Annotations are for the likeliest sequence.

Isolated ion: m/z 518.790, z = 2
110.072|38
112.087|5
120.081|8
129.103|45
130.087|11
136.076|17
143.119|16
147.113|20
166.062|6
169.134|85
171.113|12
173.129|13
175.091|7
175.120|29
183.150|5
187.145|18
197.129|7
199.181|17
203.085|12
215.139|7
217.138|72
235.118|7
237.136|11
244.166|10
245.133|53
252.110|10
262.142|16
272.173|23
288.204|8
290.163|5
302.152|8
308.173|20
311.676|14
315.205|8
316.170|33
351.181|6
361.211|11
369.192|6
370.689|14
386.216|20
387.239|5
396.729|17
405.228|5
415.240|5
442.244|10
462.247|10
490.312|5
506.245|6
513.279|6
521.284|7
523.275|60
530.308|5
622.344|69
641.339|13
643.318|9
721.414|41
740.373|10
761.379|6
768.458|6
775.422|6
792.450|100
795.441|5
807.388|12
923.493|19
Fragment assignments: 175.120: y1 +R; 272.173: y2 +P; 386.216: y3 +N; 523.275: y4 +H; 262.142: y4^2; 622.344: y5 +V; 311.676: y5^2; 721.414: y6 +V; 361.211: y6^2; 792.450: y7 +A; 396.729: y7^2; 923.493: y8 +M; 462.247: y8^2; 245.133: b2 +LM; 316.170: b3 +A; 415.240: b4 +V; 369.192: y3-NH3; 506.245: y4-NH3; 775.422: y7-NH3; 217.138: a2; 143.119: AV-CO internal; 171.113: AV internal; 175.091: MA-CO internal; 203.085: MA internal; 237.136: VH internal; 252.110: HN internal; 302.152: MAV internal; 351.181: VHN internal; 110.072: imm H; 112.087: imm R-NH3
First choice: LMAVVHNPR, 99%
Chemical formula: C45H77N15O11S
Monoisotopic mass: 1035.5648 Da
Measured neutral mass: 1035.565 Da
Order not fixed by the main ion series: none

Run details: Digested with trypsin. Fragmentation by HCD.